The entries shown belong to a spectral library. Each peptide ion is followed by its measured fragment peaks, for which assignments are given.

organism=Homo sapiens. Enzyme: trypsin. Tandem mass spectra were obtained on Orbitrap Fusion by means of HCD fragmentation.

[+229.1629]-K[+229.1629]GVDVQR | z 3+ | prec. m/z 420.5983
> (429.775, 1000) b4++
> (551.831, 443)
> (175.118, 436) y1+
> (402.244, 355) y3+
> (230.169, 285) intact tag
> (681.413, 230)
> (347.181, 158)
> (551.332, 158)
> (479.310, 121) b5++
> (226.271, 111)
> (685.418, 106)
> (515.814, 100)
> (358.263, 96)
> (158.092, 93) y1-NH3+
> (429.273, 90)
> (701.423, 89)
> (543.330, 86) b6++
> (673.363, 82) y6+
> (945.531, 78)
> (376.275, 77)
> (947.540, 70)
> (280.220, 70)
> (372.261, 67) b3++
> (393.782, 63)
> (704.424, 62)
> (487.822, 59)
> (703.429, 56)
> (951.554, 52)
> (188.159, 49)
> (928.534, 49)
> (949.549, 49)
> (286.149, 46) y2-NH3+
> (517.267, 45) y4+
> (248.180, 45)
> (227.101, 43)
> (303.175, 42) y2+
> (542.827, 42)
> (294.215, 41) b1++
> (269.124, 41)
> (610.369, 39)
> (322.728, 38) b2++
> (544.323, 36)
> (943.524, 35)
> (120.080, 32)
> (529.342, 31)
> (186.153, 30)
> (371.764, 29)
> (381.274, 29)
> (175.156, 29)
> (154.060, 28)
> (447.312, 28)
> (465.313, 28)
> (228.131, 28) int. VQ
> (393.229, 27)
> (700.418, 27)
> (930.534, 27)
> (487.322, 25)
> (385.219, 25) y3-NH3+
> (380.776, 24)
> (929.512, 24)
> (301.206, 24)
> (252.099, 23)
> (187.107, 21)
> (387.752, 21)
ID confidence: 0.99

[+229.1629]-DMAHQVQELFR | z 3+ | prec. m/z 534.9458
> (547.272, 1000) b3+
> (230.169, 649) intact tag
> (476.236, 591) b2+
> (791.441, 434) y6+
> (175.118, 397) y1+
> (911.547, 346)
> (692.370, 337) y5+
> (684.337, 320) b4+
> (351.185, 299)
> (226.271, 281)
> (519.281, 268) a3+
> (406.700, 265) b5++
> (376.273, 254)
> (342.670, 249) b4++
> (345.197, 244) b1+
> (910.544, 241)
> (120.080, 236) imm F
> (328.672, 223)
> (653.317, 201)
> (902.474, 193) y7-NH3+
> (377.238, 190)
> (656.328, 171)
> (919.500, 171) y7+
> (505.336, 170)
> (183.112, 161)
> (652.320, 150)
> (507.318, 148)
> (433.295, 146)
> (448.241, 138) a2+
> (814.450, 133)
> (561.356, 131)
> (564.317, 130) y4+
> (675.350, 122) y5-NH3+
> (578.349, 112)
> (490.322, 110)
> (435.267, 107) y3+
> (504.336, 97)
> (392.701, 95)
> (305.158, 91) y2-NH3+
> (909.539, 88)
> (901.484, 85) y7-H2O+
> (767.409, 84)
> (651.317, 77)
> (520.276, 77) y8-NH3++
> (349.241, 76)
> (407.207, 75)
> (674.370, 73) y5-H2O+
> (523.282, 72)
> (158.092, 72) y1-NH3+
> (136.075, 71)
> (707.456, 71)
> (258.109, 71) int. QE
> (233.164, 70)
> (190.096, 67)
> (576.264, 66) b8-NH3++
> (766.403, 66)
> (691.433, 65)
> (576.776, 64)
> (838.503, 63)
> (188.158, 62)
> (357.175, 60) int. VQE
> (511.755, 59) b7-NH3++
> (434.229, 59)
> (510.312, 59)
ID confidence: 0.99

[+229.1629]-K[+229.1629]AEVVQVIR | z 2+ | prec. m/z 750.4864
> (1042.524, 1000)
> (458.280, 929)
> (230.169, 877) intact tag
> (175.118, 613) y1+
> (557.354, 458) b6++
> (1157.547, 409)
> (1345.867, 362)
> (1344.867, 316)
> (1342.856, 288)
> (315.258, 266)
> (343.253, 244)
> (554.292, 243)
> (1341.849, 229)
> (226.270, 184)
> (571.317, 166)
> (830.411, 164)
> (929.485, 144)
> (606.889, 142) b7++
> (1113.706, 127) b6+
> (493.325, 101) b5++
> (155.081, 99)
> (913.541, 95) y8+
> (1325.824, 95)
> (361.263, 93)
> (901.498, 89)
> (397.207, 87)
> (1212.776, 87) b7+
> (443.791, 83) b4++
> (173.148, 78)
> (1326.789, 73)
> (1140.529, 72)
> (741.969, 71) precursor-NH3++
> (587.426, 68) b1+
> (543.356, 67)
> (1111.546, 66)
> (886.578, 60) b4+
> (268.165, 60)
> (812.413, 58)
> (1083.556, 55)
> (511.288, 55)
> (787.500, 54) b3+
> (386.295, 53)
> (713.464, 53) y6+
> (1270.781, 52)
> (985.652, 51) b5+
> (394.258, 50)
> (158.091, 46) y1-NH3+
> (271.175, 45) y2-NH3+
> (670.384, 44)
> (248.180, 42)
> (429.790, 41)
> (186.152, 40)
> (155.126, 40)
> (120.080, 39)
> (522.281, 39)
> (802.416, 39)
> (188.160, 39)
> (1324.791, 39)
> (1213.757, 39)
> (304.160, 38)
> (159.133, 37)
> (911.480, 36)
> (288.202, 35) y2+
> (240.171, 35)
ID confidence: 0.99

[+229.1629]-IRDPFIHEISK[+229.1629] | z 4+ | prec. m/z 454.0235
> (376.275, 1000) y1+
> (701.401, 606)
> (489.358, 586)
> (586.411, 471)
> (293.709, 387)
> (183.148, 361)
> (557.347, 284)
> (230.169, 247) intact tag
> (772.438, 224)
> (329.237, 209)
> (744.441, 185)
> (463.308, 182) y2+
> (644.380, 178)
> (226.271, 156)
> (442.321, 116)
> (301.243, 92)
> (313.687, 92)
> (486.296, 88) b6++
> (472.295, 84)
> (673.406, 76)
> (703.398, 70)
> (626.368, 69)
> (505.317, 65)
> (554.825, 62) b7++
> (211.144, 57)
> (415.756, 52)
> (307.693, 47) b3++
> (424.784, 47)
> (429.752, 47) b5++
> (683.392, 46)
> (427.715, 42)
> (175.119, 40)
> (226.246, 39)
> (619.359, 39)
> (255.096, 37)
> (858.504, 36) b5+
> (854.412, 36)
> (185.055, 34)
> (363.192, 33)
> (541.329, 33)
> (492.237, 32)
> (618.396, 31)
> (327.673, 30)
> (576.386, 29) y3+
> (472.803, 29)
> (215.138, 28)
> (491.354, 26)
> (654.339, 26)
> (943.577, 26)
> (430.260, 26)
> (413.232, 25) b8+++
> (136.076, 24)
> (226.295, 22)
> (120.080, 22) imm F
> (1814.299, 20)
> (375.272, 20)
> (141.101, 19)
> (198.075, 19)
> (220.073, 18)
> (152.665, 17)
> (188.852, 17)
ID confidence: 0.99

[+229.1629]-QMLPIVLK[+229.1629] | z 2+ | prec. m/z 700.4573
> (798.562, 1000) y5+
> (489.268, 997) b2+
> (358.227, 821) b1+
> (230.170, 788) intact tag
> (602.351, 714) b3+
> (376.274, 476) y1+
> (489.359, 390) y2+
> (588.426, 288) y3+
> (330.232, 249) a1+
> (461.274, 200) a2+
> (1243.783, 198)
> (812.486, 194) b5+
> (574.355, 193) a3+
> (1242.783, 176)
> (911.581, 156)
> (211.144, 156) int. LP
> (226.281, 146)
> (1042.688, 121) y7+
> (310.211, 111) int. PIV
> (183.148, 106) int. LP-CO
> (1241.772, 71)
> (176.159, 68)
> (1024.651, 61)
> (488.273, 59)
> (784.490, 57) a5+
> (247.196, 57)
> (643.448, 52)
> (641.444, 52)
> (188.158, 52)
> (912.615, 51)
> (1246.791, 49)
> (226.250, 43)
> (186.152, 42)
> (1170.726, 41)
> (423.291, 41)
> (642.437, 38)
> (691.946, 37) precursor-NH3++
> (229.167, 35)
> (343.255, 34)
> (883.560, 34)
> (797.564, 32)
> (120.080, 31)
> (324.227, 30) int. LPI
> (173.148, 27)
> (569.406, 25)
> (1025.614, 25)
> (357.222, 24)
> (140.790, 21)
ID confidence: 0.99

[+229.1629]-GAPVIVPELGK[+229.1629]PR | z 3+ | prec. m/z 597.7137
> (1025.629, 1000) y7+
> (554.348, 968) b4+
> (667.434, 659) b5+
> (358.228, 468) b2+
> (513.318, 424) y7++
> (230.170, 329) intact tag
> (400.271, 233) y5++
> (766.501, 210) b6+
> (1124.702, 188) y8+
> (639.439, 177) a5+
> (197.128, 177) int. PV
> (526.353, 172) a4+
> (818.005, 172)
> (1008.607, 157) y7-NH3+
> (754.466, 144) int. PELGK[+229.1629]
> (226.276, 131)
> (272.172, 125) y2+
> (330.232, 122) a2+
> (799.532, 121) y5+
> (817.504, 112)
> (310.211, 111) int. PVI
> (169.134, 101) int. PV-CO
> (287.190, 100) b1+
> (227.102, 91) int. PE
> (928.571, 91) y6+
> (869.509, 90)
> (686.446, 82) y4+
> (562.853, 77) y8++
> (376.276, 76)
> (1237.778, 74) y9+
> (175.119, 68) y1+
> (717.452, 68) y11++
> (868.518, 68)
> (255.145, 66) y2-NH3+
> (455.280, 59) b3+
> (228.144, 59)
> (463.306, 55)
> (199.108, 52) int. PE-CO
> (782.501, 47) y5-NH3+
> (450.253, 47)
> (528.365, 45)
> (315.155, 44)
> (726.470, 43)
> (120.081, 43)
> (992.600, 41) b8+
> (817.011, 38)
> (136.075, 38)
> (1477.881, 37)
> (781.484, 37)
> (1278.790, 34)
> (965.597, 33)
> (871.512, 31)
> (505.311, 31)
> (248.180, 31)
> (1007.611, 29) y7-H2O+
> (1277.779, 28)
> (372.242, 28)
> (325.184, 28)
> (911.550, 28) y6-NH3+
> (1476.872, 28)
> (415.287, 25) int. GK[+229.1629]
> (159.091, 25)
> (612.398, 25) y3-NH3+
> (249.122, 25)
ID confidence: 0.99